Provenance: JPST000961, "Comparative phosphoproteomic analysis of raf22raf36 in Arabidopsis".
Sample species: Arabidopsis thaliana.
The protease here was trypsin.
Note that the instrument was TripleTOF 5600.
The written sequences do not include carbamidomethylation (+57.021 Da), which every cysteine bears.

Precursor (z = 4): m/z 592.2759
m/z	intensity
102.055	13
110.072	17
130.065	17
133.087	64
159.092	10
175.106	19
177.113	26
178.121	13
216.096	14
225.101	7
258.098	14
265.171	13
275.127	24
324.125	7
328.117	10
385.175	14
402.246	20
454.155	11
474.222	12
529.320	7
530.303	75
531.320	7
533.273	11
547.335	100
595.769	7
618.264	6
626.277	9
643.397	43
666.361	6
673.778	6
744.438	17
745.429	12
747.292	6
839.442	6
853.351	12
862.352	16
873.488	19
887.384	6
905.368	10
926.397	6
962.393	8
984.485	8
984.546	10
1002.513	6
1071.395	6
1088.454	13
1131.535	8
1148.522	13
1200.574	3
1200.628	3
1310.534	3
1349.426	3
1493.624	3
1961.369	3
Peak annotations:
402.246  y3
530.303  y4
643.397  y5
744.438  y6
873.488  y7
1002.513  y8
275.127  b2
474.222  b4
962.393  b9
618.264  b11²⁺
1493.624  b13
747.292  b13²⁺
862.352  b15²⁺
1200.574  y10-H2O
385.175  b3-H2O
887.384  b8-H2O
673.778  b12-H2O²⁺
853.351  b15-H2O²⁺
216.096  int TN
102.055  imm. E
110.072  imm. H
159.092  imm. W
Proposed peptide: HHQASTNEGWSEEETLQNLR (prob. 0.99)
Modified residues: none | Molecular formula: C98H148N32O37 | Calculated monoisotopic mass: 2365.0683 Da | Precursor error: +2.6 ppm | Share of listed intensity explained: 44% | Cleavages seen: 10 of 19 | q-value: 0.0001 | Residues the ladder does not order: Q3-A4, S5-G9, W10-S11, N18-R20